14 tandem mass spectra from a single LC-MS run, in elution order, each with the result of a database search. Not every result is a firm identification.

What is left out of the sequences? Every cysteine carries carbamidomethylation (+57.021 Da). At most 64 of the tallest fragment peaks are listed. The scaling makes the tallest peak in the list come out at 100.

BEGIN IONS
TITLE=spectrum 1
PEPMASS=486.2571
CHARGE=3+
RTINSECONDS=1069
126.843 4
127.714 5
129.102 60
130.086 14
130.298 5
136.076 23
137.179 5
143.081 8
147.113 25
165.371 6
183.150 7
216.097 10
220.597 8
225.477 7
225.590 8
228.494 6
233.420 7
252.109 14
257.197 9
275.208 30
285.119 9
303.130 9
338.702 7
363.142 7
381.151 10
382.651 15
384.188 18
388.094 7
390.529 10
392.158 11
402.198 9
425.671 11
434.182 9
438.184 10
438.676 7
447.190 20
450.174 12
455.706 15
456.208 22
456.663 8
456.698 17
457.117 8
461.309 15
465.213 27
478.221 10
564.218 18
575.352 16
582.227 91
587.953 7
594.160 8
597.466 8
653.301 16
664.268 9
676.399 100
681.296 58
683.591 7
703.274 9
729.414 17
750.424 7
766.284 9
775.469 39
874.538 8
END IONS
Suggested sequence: HNESNVVTNSVKK selected as M+1 [very strong]
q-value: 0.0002
Annotation: 129.102 y_1-18, 130.086 y_1-17, 147.113 y_1, 216.097 TN internal, 225.590 b_4-18(2+), 252.109 b_2, 257.197 y_2-18, 275.208 y_2, 285.119 TNS-18 internal, 303.130 TNS internal, 338.702 y_6(2+), 363.142 b_3-18, 381.151 b_3, 402.198 VTNS internal, 450.174 b_4-18, 461.309 y_4, 564.218 b_5-18, 575.352 y_5, 582.227 b_5, 653.301 a_6, 664.268 b_6-17, 676.399 y_6, 681.296 b_6, 775.469 y_7, 874.538 y_8

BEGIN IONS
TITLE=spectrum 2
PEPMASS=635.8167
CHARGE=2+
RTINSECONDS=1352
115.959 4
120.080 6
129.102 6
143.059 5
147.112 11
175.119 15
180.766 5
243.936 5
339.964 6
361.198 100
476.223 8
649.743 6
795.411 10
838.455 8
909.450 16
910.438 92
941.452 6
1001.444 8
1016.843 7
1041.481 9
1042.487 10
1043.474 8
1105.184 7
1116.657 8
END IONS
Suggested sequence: RIPAQGGN[Deamidated]DWR [moderate] or RIPAQ[Deamidated]GGNDWR [very weak]
Annotation for the leading candidate: 175.119 y_1, 361.198 y_2, 476.223 y_3, 795.411 b_8, 910.438 b_9, 1001.444 y_9

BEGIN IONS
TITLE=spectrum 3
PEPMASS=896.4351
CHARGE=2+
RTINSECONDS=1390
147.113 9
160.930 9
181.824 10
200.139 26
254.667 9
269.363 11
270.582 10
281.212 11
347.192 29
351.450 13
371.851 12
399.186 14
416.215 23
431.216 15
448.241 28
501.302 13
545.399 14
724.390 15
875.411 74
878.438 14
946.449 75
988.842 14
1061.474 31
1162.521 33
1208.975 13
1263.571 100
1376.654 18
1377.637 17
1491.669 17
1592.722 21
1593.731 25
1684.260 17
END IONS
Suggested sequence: AKTDITTDAPETTE[Methyl]ER [very weak] or AKTDITTDAPETTEE[Methyl]R [very weak] or AKTDITTDAPE[Methyl]TTEER [very weak]
Annotation for the leading candidate: 200.139 b_2, 399.186 b_4-17, 416.215 b_4, 431.216 TDIT internal, 875.411 y_7, 946.449 y_8, 1061.474 y_9, 1162.521 y_10, 1263.571 y_11, 1376.654 y_12, 1491.669 y_13, 1592.722 y_14, 1593.731 y_14 isotope

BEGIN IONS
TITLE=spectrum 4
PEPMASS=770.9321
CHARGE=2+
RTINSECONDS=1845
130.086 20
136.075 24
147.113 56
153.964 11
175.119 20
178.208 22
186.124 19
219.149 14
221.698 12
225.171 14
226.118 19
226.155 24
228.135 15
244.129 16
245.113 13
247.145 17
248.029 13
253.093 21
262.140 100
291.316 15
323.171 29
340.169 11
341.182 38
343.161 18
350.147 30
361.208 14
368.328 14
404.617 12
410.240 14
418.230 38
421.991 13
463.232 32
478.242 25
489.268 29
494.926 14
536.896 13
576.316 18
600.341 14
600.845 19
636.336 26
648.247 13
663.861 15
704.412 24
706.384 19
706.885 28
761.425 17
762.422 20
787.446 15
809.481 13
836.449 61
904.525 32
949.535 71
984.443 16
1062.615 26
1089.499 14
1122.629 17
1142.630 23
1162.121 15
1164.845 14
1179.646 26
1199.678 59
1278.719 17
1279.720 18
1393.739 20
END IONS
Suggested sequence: KPDHLITVFAGVDK selected as M+1 [very strong]
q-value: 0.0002
Annotation: 130.086 y_1-17, 147.113 y_1, 219.149 VF-28 internal, 226.155 b_2, 228.135 AGV internal, 244.129 y_2-18, 245.113 y_2-17, 247.145 VF internal, 253.093 DH internal, 262.140 y_2, 323.171 b_3-18, 341.182 b_3, 343.161 AGVD internal, 350.147 PDH internal, 361.208 y_3, 418.230 y_4, 463.232 PDHL internal, 478.242 b_4, 489.268 y_5, 576.316 PDHLI internal, 600.341 y_11(2+), 600.845 y_11(2+) isotope, 636.336 y_6, 704.412 b_6, 706.384 y_13(2+), 706.885 y_13(2+) isotope, 761.425 precursor-18(2+), 787.446 b_7-18, 836.449 y_8, 904.525 b_8, 949.535 y_9, 1062.615 y_10, 1122.629 b_10, 1179.646 b_11, 1199.678 y_11, 1278.719 b_12, 1279.720 b_12 isotope, 1393.739 b_13

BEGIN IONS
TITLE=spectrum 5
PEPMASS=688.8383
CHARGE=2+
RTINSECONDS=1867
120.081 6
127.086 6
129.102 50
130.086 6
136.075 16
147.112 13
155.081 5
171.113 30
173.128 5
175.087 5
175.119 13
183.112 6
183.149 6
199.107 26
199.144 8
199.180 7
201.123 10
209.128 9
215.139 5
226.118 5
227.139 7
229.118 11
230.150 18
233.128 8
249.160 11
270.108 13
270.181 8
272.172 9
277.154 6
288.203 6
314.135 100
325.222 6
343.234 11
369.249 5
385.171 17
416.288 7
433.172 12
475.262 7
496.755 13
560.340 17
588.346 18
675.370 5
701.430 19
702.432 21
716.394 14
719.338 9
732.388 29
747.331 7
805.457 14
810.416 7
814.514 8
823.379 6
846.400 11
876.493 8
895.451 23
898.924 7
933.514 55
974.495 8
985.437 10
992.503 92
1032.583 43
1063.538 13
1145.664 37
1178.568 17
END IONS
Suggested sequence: [Delta:H(2)C(2)]-TADAPYGDGSGIVK [moderate]
Annotation: 129.102 y_1-18, 130.086 y_1-17, 136.075 imm Y, 147.112 y_1, 171.113 a_2, 199.107 b_2, 270.181 GIV internal, 314.135 b_3, 385.171 b_4, 416.288 y_4, 433.172 PYGD internal, 496.755 y_10(2+), 560.340 y_6, 675.370 y_7, 732.388 y_8, 895.451 y_9, 974.495 y_10-18, 992.503 y_10, 1063.538 y_11, 1178.568 y_12

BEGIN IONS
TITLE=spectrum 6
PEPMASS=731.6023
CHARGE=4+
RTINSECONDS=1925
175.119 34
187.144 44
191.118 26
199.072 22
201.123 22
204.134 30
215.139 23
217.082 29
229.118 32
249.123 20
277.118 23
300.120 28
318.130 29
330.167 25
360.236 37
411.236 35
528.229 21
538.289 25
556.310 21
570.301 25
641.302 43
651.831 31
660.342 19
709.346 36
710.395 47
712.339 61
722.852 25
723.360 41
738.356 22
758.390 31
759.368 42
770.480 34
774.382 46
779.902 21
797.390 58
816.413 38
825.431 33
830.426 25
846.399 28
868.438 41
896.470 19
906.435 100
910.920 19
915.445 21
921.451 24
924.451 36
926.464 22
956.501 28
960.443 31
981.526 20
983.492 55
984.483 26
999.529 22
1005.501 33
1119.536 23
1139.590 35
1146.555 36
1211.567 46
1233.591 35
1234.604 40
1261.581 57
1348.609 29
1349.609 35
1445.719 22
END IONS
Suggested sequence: unidentified

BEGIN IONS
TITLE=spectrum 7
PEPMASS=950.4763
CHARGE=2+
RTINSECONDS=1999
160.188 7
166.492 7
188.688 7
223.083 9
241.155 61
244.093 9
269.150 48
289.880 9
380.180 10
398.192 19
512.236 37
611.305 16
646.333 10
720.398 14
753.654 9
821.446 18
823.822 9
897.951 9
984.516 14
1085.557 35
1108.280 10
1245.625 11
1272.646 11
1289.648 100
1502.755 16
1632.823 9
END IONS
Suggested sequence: [Delta:H(2)C(2)]-EIENVGFTYTTTTNKR [strong]
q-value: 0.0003
Annotation: 241.155 a_2, 244.093 EN internal, 269.150 b_2, 380.180 b_3-18, 398.192 b_3, 512.236 b_4, 611.305 b_5, 720.398 y_6, 821.446 y_7, 984.516 y_8, 1085.557 y_9, 1289.648 y_11, 1502.755 y_13

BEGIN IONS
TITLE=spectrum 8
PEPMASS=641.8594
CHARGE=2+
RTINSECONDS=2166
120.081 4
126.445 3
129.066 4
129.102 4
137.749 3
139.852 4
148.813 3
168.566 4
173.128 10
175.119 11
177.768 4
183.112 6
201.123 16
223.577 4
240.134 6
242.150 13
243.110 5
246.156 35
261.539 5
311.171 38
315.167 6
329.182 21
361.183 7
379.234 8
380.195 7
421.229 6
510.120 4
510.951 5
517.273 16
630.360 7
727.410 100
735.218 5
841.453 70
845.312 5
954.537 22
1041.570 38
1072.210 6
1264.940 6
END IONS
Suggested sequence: GAISINPLGVDAR [very strong]
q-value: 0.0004
Annotation: 129.066 b_2, 173.128 IS-28 internal, 175.119 y_1, 183.112 IS-18 internal, 201.123 IS internal, 242.150 b_3, 246.156 y_2, 311.171 b_4-18, 315.167 SIN internal, 329.182 b_4, 361.183 y_3, 421.229 y_8(2+), 517.273 y_5, 630.360 y_6, 727.410 y_7, 841.453 y_8, 954.537 y_9, 1041.570 y_10

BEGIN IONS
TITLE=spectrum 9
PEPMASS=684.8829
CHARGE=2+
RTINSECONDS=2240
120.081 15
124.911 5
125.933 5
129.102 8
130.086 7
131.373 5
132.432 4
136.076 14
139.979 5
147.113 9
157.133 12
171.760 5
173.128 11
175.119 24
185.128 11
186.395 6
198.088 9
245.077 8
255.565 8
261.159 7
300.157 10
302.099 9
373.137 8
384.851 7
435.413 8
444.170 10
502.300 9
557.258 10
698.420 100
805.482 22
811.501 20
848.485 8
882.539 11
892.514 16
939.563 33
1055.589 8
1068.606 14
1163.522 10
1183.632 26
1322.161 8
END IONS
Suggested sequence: IADEGAIPVLVDR selected as M+1 [very strong]
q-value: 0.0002
Annotation: 157.133 a_2, 175.119 y_1, 185.128 b_2, 245.077 DE internal, 300.157 b_3, 302.099 DEG internal, 373.137 ADEG internal, 502.300 y_4, 557.258 b_6, 698.420 y_6, 811.501 y_7, 882.539 y_8, 939.563 y_9, 1068.606 y_10, 1183.632 y_11

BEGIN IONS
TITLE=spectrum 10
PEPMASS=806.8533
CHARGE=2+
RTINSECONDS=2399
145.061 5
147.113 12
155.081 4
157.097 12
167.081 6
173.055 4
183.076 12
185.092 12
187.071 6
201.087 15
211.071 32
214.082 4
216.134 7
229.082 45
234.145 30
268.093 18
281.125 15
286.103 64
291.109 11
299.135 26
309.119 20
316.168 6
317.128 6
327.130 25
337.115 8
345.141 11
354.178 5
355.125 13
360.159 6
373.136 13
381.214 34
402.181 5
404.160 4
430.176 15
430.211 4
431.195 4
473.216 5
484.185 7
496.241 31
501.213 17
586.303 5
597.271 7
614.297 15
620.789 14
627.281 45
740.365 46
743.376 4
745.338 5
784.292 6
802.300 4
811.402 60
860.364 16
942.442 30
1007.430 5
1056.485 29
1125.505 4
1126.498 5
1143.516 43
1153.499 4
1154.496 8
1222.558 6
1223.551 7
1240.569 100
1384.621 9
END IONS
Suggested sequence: [Acetyl]-ADGSPSNMALMDFSK [strong]
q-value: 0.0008
Annotation: 145.061 GS internal, 147.113 y_1, 157.097 SP-28 internal, 167.081 SP-18 internal, 173.055 DG internal, 185.092 SP internal, 201.087 a_2, 211.071 b_2-18, 216.134 y_2-18, 229.082 b_2, 234.145 y_2, 268.093 b_3-18, 281.125 PSN-18 internal, 286.103 b_3, 299.135 PSN internal, 316.168 MAL internal, 317.128 NMA internal, 345.141 a_4, 355.125 b_4-18, 360.159 LMD internal, 373.136 b_4, 381.214 y_3, 404.160 SNMA internal, 430.176 PSNM internal, 430.211 NMAL internal, 431.195 ALMD internal, 496.241 y_4, 501.213 PSNMA internal, 614.297 PSNMAL internal, 620.789 y_11(2+), 627.281 y_5, 740.365 y_6, 784.292 b_8-18, 802.300 b_8, 811.402 y_7, 942.442 y_8, 1056.485 y_9, 1125.505 y_10-18, 1126.498 y_10-17, 1143.516 y_10, 1222.558 y_11-18, 1223.551 y_11-17, 1240.569 y_11, 1384.621 y_13

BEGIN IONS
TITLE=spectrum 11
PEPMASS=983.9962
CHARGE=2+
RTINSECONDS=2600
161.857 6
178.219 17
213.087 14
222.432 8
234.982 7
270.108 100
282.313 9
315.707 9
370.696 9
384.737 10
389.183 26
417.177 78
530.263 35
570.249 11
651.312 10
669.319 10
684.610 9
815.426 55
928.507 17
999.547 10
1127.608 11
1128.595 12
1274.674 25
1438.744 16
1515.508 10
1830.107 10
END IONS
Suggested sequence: [Delta:H(2)C(2)]-DAGFIYFGAALPNDKDVK [strong]
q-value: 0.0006
Annotation: 213.087 b_2, 270.108 b_3, 389.183 a_4, 417.177 b_4, 530.263 b_5, 570.249 PNDKD internal, 669.319 PNDKDV internal, 815.426 y_7, 928.507 y_8, 999.547 y_9, 1127.608 y_11, 1274.674 y_12

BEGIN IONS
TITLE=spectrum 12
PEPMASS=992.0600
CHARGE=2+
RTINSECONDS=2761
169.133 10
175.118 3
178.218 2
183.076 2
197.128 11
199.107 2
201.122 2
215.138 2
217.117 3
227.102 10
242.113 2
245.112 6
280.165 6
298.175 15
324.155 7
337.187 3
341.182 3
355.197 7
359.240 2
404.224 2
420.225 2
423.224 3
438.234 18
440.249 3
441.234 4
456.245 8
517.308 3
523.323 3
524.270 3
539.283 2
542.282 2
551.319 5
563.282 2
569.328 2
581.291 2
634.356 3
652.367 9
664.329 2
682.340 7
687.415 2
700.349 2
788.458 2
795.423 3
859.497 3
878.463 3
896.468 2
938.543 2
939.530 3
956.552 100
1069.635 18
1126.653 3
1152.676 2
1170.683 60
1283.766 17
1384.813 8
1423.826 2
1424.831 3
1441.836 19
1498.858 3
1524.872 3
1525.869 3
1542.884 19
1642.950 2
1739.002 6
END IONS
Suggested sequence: [Acetyl]-TTPVTGTITIPATAVLGATR [moderate]
Annotation: 169.133 PV-28 internal, 175.118 y_1, 197.128 PV internal, 199.107 TP internal, 201.122 VT internal, 215.138 TI internal, 217.117 a_2, 227.102 b_2-18, 245.112 b_2, 280.165 TPV-18 internal, 298.175 TPV internal, 324.155 b_3-18, 341.182 PATA internal, 355.197 PVTG internal, 404.224 y_4, 423.224 b_4-18, 440.249 PATAV internal, 441.234 b_4, 456.245 PVTGT internal, 517.308 y_5, 524.270 b_5-18, 542.282 b_5, 569.328 PVTGTI internal, 581.291 b_6-18, 682.340 b_7-18, 687.415 y_7, 700.349 b_7, 788.458 y_8, 795.423 b_8-18, 859.497 y_9, 896.468 b_9-18, 938.543 y_10-18, 939.530 y_10-17, 956.552 y_10, 1069.635 y_11, 1152.676 y_12-18, 1170.683 y_12, 1283.766 y_13, 1384.813 y_14, 1423.826 y_15-18, 1424.831 y_15-18 isotope, 1441.836 y_15, 1524.872 y_16-18, 1525.869 y_16-18 isotope, 1542.884 y_16, 1739.002 y_18

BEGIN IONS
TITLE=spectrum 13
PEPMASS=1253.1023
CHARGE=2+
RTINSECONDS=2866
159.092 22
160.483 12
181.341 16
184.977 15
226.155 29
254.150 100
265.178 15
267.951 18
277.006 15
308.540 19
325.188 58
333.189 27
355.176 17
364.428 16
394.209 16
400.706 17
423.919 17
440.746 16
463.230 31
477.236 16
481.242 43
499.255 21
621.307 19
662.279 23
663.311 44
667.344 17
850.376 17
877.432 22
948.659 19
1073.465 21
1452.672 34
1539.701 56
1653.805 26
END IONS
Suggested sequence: [Delta:H(2)C(2)]-VQASSPAWISPAEYDTLWNSEK [weak]
Annotation: 159.092 imm W, 226.155 a_2, 254.150 b_2, 325.188 b_3, 355.176 PAW internal, 394.209 b_4-18, 477.236 y_4, 481.242 b_5-18, 499.255 b_5, 663.311 y_5, 667.344 b_7, 1452.672 y_12, 1539.701 y_13

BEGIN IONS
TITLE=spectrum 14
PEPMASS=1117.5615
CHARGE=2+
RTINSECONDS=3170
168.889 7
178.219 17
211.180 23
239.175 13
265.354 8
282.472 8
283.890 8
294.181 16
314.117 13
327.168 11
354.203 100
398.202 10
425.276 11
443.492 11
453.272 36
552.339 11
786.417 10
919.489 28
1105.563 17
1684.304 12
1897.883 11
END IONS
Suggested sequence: [Delta:H(2)C(2)]-VLDVVNYQGDWPQTAIDFK [weak]
Annotation: 211.180 a_2, 239.175 b_2, 294.181 y_2, 327.168 PQT internal, 354.203 b_3, 398.202 PQTA internal, 425.276 a_4, 453.272 b_4, 552.339 b_5, 919.489 y_8, 1105.563 y_9

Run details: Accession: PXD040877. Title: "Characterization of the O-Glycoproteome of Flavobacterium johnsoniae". The sample derives from Flavobacterium johnsoniae UW101. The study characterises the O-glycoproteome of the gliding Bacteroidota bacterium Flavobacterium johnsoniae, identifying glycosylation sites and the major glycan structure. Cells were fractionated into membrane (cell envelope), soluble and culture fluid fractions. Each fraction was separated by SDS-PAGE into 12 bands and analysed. Sample conditions: strain: UW101; extract: SDS-PAGE gel bands, trypsin digest. The proteins had been digested by trypsin. The instrument in this experiment was Orbitrap Fusion Lumos.